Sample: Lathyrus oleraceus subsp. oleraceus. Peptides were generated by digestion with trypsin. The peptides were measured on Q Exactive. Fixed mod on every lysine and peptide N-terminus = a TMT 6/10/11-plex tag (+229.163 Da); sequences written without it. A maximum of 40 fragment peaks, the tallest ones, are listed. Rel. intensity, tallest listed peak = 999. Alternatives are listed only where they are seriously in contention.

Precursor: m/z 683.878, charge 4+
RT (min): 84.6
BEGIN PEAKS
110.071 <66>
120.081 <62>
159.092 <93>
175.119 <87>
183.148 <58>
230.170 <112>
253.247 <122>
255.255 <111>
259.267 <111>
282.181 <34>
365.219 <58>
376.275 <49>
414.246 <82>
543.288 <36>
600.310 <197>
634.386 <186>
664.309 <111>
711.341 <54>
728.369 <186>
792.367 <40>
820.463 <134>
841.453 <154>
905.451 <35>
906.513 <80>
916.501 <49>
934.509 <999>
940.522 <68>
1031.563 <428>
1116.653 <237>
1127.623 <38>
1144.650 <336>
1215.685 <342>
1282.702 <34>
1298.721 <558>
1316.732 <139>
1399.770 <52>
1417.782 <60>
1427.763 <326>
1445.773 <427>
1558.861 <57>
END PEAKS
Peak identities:
y1 +R: 175.119
y6: 664.309
y7 +Q: 792.367
y8 +L: 905.451
b4: 634.386
b5 +W: 820.463
b6 +N: 934.509
b7 +P: 1031.563
b8 +L: 1144.650
b9 +A: 1215.685
b10 +T: 1316.732
b11 +E: 1445.773
b12 +I: 1558.861
y4-CH4SO: 414.246
y6-CH4SO: 600.310
y7-CH4SO: 728.369
y8-CH4SO: 841.453
y9-CH4SO: 940.522
y10-H2O++: 543.288
b6-H2O: 916.501
b8-NH3: 1127.623
b10-H2O: 1298.721
b11-H2O: 1427.763
a6: 906.513
a8: 1116.653
a11: 1417.782
internal PLA: 282.181
H immonium: 110.071
W immonium: 159.092
intact tag: 230.170
Likeliest peptide: LGPHWNPLATEIAVVLQGEGM[+15.9949]VR
Assignment confidence: confident, 99%
Could also be: -
Modifications: oxidation on M21
Matched intensity: 89%
Cleavages seen: 13 of 22
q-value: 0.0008
Organism: Pisum sativum
Observed mass: 2731.483 Da
Specificity: one end was not made by the enzyme
Residues the ladder does not order: L1-H4, A13-V15, G18-V22